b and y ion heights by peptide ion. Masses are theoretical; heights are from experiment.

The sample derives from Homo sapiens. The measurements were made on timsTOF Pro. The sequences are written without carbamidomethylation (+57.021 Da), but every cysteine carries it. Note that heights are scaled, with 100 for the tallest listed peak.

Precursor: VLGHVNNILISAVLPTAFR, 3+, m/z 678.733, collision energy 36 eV
270.181 7 b3
296.166 29 y5++
322.187 4 y2
367.701 29 b7++
393.224 28 y3
402.242 20 y7++
407.240 28 b4
424.243 41 b8++
480.785 21 b9++
494.272 20 y4
506.309 22 b5
537.327 31 b10++
580.843 25 b11++
591.325 100 y5
620.352 33 b6
704.409 47 y6
734.394 56 b7
803.477 58 y7
847.478 79 b8
874.515 32 y8
960.562 24 b9
961.547 83 y9
1073.647 23 b10
1074.631 14 y10
1187.715 14 y11
1231.716 13 b12
1330.784 14 b13

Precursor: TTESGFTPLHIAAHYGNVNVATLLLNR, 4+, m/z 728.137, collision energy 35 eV
332.145 18 b3
365.235 23 y6++
402.246 18 y3
419.177 34 b4
476.199 22 b5
515.330 100 y4
623.267 20 b6
628.414 60 y5
723.907 15 y13++
724.315 17 b7
729.462 53 y6
732.367 23 b14++
800.499 45 y7
863.473 29 y16++
899.431 15 b17++
899.567 31 y8
920.015 16 y17++
948.966 17 b18++
988.545 18 y18++
1005.987 13 b19++
1013.610 16 y9
1055.521 23 b20++
1091.040 5 b21++
1093.613 31 y20++
1112.679 4 y10
1141.564 4 b22++
1226.722 16 y11
1283.743 10 y12
1326.669 9 b13

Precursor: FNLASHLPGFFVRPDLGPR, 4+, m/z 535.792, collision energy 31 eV
442.277 100 y4
455.267 49 y8++
528.801 61 y9++
630.846 66 y11++
654.357 38 y6
670.331 26 b6
679.372 43 y12++
735.914 85 y13++
847.960 43 y15++
883.478 41 y16++

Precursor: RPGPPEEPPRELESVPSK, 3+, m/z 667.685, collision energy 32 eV
234.145 50 y2
254.161 30 b2
331.198 100 y3
382.190 49 b7++
430.266 10 y4
505.288 21 b5
517.298 22 y5
557.294 38 b10++
571.314 30 y10++
619.841 23 y11++
621.815 34 b11++
634.331 35 b6
678.357 19 b12++
742.878 30 b13++
759.425 21 y7
763.373 35 b7
786.394 28 b14++
835.928 67 b15++
860.426 15 b8
922.973 27 y17++
927.971 33 b17++
1141.621 19 y10
1238.674 15 y11

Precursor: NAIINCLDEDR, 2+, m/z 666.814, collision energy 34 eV
290.146 30 y2
299.171 78 b3
419.188 27 y3
526.298 25 b5
534.215 38 y4
647.299 35 y5
807.330 22 y6
921.373 100 y7
1034.457 65 y8
1147.541 39 y9

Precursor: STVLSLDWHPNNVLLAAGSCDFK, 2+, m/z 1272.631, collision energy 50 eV
294.181 66 y2
409.208 60 y3
488.271 31 b5
569.239 100 y4
601.356 40 b6
656.271 71 y5
713.292 70 y6
784.329 15 y7
855.367 70 y8
1039.521 12 b9
1250.616 76 b11
1505.742 71 y14

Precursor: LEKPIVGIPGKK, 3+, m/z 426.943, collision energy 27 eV
243.134 53 b2
275.208 51 y2
332.229 81 y3
349.732 29 y7++
371.229 49 b3
429.282 100 y4
468.282 42 b4
542.366 21 y5
581.366 34 b5
583.369 35 y11++
599.388 37 y6
698.456 34 y7
737.456 27 b7
811.540 17 y8
850.540 9 b8
908.593 32 y9

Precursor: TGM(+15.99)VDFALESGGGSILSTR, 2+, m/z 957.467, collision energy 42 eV
306.112 83 b3
363.199 71 y3
405.180 93 b4
476.283 80 y4
520.207 61 b5
589.367 96 y5
667.276 46 b6
676.399 76 y6
733.420 100 y7
738.313 63 b7
790.442 64 y8
847.463 56 y9
851.397 37 b8
934.495 97 y10
980.439 36 b9
1063.538 71 y11
1176.622 46 y12
1181.514 71 b12
1247.659 51 y13
1394.727 53 y14
1608.823 67 y16

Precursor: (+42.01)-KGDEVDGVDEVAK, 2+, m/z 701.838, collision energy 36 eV
218.150 96 y2
317.218 53 y3
343.161 60 b3
446.261 69 y4
472.204 52 b4
561.288 71 y5
571.272 56 b5
660.356 64 y6
686.299 52 b6
717.378 68 y7
743.321 30 b7
832.405 42 y8
842.389 23 b8
931.473 71 y9
957.416 56 b9
1060.516 32 y10
1086.459 70 b10
1175.543 58 y11
1185.527 84 b11
1232.564 100 y12
1256.564 30 b12

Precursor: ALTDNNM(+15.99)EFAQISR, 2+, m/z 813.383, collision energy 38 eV
262.151 58 y2
375.235 15 y3
401.203 100 b4
503.294 63 y4
515.246 85 b5
574.331 62 y5
721.399 29 y6
850.442 61 y7
905.367 34 b8
997.477 33 y8
1052.435 57 b9
1111.520 14 y9
1123.472 28 b10
1225.563 16 y10
1364.615 28 b12
1451.647 13 b13
1554.722 35 y13